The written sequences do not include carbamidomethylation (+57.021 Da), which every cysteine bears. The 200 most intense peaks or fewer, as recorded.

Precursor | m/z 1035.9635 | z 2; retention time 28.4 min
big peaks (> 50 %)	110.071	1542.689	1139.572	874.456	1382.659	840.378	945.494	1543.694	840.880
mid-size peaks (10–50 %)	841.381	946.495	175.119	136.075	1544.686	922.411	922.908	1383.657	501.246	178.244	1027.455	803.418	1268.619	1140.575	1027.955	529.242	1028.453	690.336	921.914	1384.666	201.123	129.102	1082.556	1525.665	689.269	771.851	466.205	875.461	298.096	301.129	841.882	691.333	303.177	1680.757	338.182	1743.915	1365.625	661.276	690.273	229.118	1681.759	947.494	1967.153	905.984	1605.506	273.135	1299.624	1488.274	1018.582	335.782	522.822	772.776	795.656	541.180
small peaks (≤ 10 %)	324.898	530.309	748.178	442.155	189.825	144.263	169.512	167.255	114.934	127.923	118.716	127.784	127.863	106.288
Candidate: DIYHCNEGHAALCNLQR
Conf.: almost certain
Modifications: only the fixed ones; Formula: C85H131N29O28S2; Calculated monoisotopic mass: 2069.9160 Da; Precursor error: -1.7 ppm; Bond coverage: 14 of 16; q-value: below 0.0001; Measured neutral mass: 2069.912 Da; Order taken from the database: D1-I2, N14-L15
Labelled peaks:
175.12: y1 +R
303.18: y2 +Q
530.31: y4 +NL
690.34: y5 +C
803.42: y6 +L
874.46: y7 +A
945.49: y8 +A
1082.56: y9 +H
1139.57: y10 +G
1268.62: y11 +E
1382.66: y12 +N
1542.69: y13 +C
771.85: y13++
840.38: y14++ +H
921.91: y15++ +Y
229.12: b2 +DI
529.24: b4 +YH
689.27: b5 +C
1365.63: y12-NH3
1525.67: y13-NH3
201.12: a2
501.25: a4
661.28: a5
1027.46: parent-NH3++
273.14: internal YH-CO
298.10: internal HC
301.13: internal YH
541.18: internal HCNE
110.07: imm. H
136.08: imm. Y
690.27: b5 M+1
691.33: y5 M+1
840.88: y14++ M+1
841.38: y14++ M+2
841.88: y14++ M+3
875.46: y7 M+1
922.41: y15++ M+1
922.91: y15++ M+2
946.50: y8 M+1
947.49: y8 M+2
1027.96: parent-NH3++ M+1
1028.45: parent-NH3++ M+2
1140.58: y10 M+1
1383.66: y12 M+1
1384.67: y12 M+2
1543.69: y13 M+1
1544.69: y13 M+2

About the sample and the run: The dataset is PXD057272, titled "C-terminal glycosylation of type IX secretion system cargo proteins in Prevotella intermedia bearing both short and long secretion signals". organism=Prevotella intermedia ATCC 25611 = DSM 20706. Conditions of this sample: strain: ATCC 25611; medium: brain-heart infusion and tryptic soy broth with hemin, vitamin K and cysteine; time: 24 h growth. Protein digestion was performed with trypsin. These spectra were measured on Orbitrap Fusion Lumos.